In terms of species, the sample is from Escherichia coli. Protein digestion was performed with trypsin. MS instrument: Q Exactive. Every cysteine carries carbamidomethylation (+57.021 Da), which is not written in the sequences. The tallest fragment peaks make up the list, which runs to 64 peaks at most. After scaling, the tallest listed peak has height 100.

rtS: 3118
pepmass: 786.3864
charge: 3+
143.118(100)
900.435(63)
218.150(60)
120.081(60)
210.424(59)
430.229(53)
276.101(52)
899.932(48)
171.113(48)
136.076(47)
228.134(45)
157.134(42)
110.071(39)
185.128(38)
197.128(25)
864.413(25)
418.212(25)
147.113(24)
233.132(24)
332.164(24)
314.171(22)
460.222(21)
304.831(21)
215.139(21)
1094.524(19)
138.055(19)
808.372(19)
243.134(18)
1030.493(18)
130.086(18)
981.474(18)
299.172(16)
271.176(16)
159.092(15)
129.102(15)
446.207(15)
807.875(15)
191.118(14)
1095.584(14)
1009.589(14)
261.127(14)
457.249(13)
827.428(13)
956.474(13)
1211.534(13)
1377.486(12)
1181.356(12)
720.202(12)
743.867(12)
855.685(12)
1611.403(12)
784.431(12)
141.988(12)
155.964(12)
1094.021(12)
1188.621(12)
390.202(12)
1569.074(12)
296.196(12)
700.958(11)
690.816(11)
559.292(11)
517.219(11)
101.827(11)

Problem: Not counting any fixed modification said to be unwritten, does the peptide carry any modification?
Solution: Yes. Reportable: oxidation on M5.

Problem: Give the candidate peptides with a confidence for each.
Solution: GLGAM(ox)IAIELFEDGDHNKPDAK (prob. 0.99)

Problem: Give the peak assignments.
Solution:
110.071 → imm(H)
120.081 → imm(F)
129.102 → y1-H2O+
130.086 → y1-NH3+
143.118 → a2+
147.113 → y1+
157.134 → internal-IA-CO
171.113 → b2+
185.128 → internal-IA
215.139 → internal-IE-CO
218.150 → y2+
228.134 → b3+
233.132 → internal-M(ox)I-CO
243.134 → internal-IE
261.127 → internal-M(ox)I
271.176 → a4+
276.101 → internal-GAM(ox)
299.172 → b4+
314.171 → internal-AIE
332.164 → internal-AM(ox)I
390.202 → internal-ELF
418.212 → a5+
430.229 → y4+
446.207 → b5+
559.292 → b6+
807.875 → y14++
808.372 → y14++ iso1
864.413 → y15++
899.932 → y16++
900.435 → y16++ iso1
956.474 → y17++
981.474 → y9+
1094.021 → y20++
1094.524 → y20++ iso1

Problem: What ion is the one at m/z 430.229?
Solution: The ion observed at m/z 430.229 is y4+. It represents the last 4 residues (PDAK), charge 1+.